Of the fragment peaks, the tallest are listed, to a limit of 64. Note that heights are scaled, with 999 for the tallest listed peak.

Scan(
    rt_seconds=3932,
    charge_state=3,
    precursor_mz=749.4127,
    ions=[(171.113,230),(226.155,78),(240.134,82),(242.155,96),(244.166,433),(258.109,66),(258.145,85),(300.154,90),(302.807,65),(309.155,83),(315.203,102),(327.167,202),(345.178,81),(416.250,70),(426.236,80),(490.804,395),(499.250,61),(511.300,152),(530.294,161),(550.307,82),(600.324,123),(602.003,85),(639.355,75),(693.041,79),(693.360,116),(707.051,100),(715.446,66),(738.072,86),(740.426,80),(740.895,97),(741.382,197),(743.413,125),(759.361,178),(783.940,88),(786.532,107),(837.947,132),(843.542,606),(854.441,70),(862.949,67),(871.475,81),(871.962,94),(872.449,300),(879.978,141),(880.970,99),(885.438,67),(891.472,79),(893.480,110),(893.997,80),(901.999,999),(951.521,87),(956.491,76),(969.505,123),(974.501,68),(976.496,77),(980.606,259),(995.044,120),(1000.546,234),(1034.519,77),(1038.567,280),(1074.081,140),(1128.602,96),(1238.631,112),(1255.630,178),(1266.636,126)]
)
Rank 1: VASSVPVENFTIHGGLSRILK with a sodium ion in place of a proton (+21.982 Da) (unlocalised) - 40%; alternatively another sequence or form - 60%
Measured neutral mass: 2245.216 Da
Identified fragments:
786.53: y7
843.54: y8
980.61: y9
490.80: y9²⁺
902.00: y16²⁺
951.52: y17²⁺
995.04: y18²⁺
1038.57: y19²⁺
1074.08: y20²⁺
171.11: b2
258.15: b3
345.18: b4
1266.64: b12
759.36: b15²⁺
893.48: y16-NH3²⁺
240.13: b3-H2O
327.17: b4-H2O
426.24: b5-H2O
743.41: p-H2O³⁺

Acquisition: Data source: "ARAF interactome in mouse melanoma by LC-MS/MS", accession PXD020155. The biological source of the sample is Mus musculus. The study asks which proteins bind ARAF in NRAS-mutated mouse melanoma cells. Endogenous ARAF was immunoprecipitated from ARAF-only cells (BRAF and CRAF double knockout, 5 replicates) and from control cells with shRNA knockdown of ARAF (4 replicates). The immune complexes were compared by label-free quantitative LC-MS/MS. Sample conditions: strain: NRAS-mutated mouse melanoma cells; material: cultured melanoma cells; medium: HAM F-12 with 10% fetal bovine serum; extract: anti-ARAF immunoprecipitation, on-bead tryptic digest. The proteins underwent trypsin digestion. Acquisition: HCD on Q Exactive HF-X.